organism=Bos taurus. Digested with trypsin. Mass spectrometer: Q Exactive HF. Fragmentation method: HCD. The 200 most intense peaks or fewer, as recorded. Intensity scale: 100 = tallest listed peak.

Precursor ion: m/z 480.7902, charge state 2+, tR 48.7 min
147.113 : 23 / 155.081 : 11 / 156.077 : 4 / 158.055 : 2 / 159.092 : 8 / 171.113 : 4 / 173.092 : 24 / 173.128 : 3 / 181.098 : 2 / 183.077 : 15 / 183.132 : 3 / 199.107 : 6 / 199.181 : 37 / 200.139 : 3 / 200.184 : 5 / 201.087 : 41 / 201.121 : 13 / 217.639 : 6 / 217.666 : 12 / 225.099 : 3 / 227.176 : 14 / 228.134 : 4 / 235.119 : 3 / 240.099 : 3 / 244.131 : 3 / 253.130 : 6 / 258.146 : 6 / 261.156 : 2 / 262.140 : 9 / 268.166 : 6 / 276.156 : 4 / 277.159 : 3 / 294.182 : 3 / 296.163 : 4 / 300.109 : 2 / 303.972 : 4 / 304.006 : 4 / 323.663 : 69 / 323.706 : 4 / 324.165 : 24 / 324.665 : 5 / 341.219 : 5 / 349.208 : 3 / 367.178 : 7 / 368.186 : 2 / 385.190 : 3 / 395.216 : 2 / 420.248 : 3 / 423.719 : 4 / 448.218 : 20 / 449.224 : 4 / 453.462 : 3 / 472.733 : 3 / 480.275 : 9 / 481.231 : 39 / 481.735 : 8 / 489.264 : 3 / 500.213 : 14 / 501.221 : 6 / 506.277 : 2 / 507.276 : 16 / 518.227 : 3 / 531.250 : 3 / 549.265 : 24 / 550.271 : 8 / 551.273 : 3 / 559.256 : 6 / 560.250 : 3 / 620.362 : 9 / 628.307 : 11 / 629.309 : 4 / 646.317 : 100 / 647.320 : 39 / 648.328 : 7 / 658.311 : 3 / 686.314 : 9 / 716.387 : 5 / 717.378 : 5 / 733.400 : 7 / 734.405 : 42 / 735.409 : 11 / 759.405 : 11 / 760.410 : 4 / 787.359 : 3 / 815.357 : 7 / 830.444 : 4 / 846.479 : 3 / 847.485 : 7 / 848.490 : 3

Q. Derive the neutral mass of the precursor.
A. 959.566 Da, i.e. (m/z − 1.00728) × 2.

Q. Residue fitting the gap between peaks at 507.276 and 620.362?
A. Difference 113.086, in line with leucine or isoleucine (L/I) (residue mass 113.084).

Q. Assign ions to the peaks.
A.
y1 +K: 147.113
y3 +TT: 349.208
y4 +A: 420.248
y5 +S: 507.276
y6 +L: 620.362
y7 +N: 734.405
y8 +L: 847.485
b2 +LL: 227.176
b3 +N: 341.219
y5-H2O: 489.264
y7-NH3: 717.378
a2: 199.181
a2 isotope: 200.184
y7 isotope: 735.409
y8 isotope: 848.490

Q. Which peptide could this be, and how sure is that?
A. LLNLSATTK (confident, 99%)
Probable co-eluting peptide: EALPTWDK, 2+, precursor 480.24. Ions: b2 201.087, y2 262.140, y3 448.218, y4 549.265, y5 646.317, y6 759.405, y7 830.444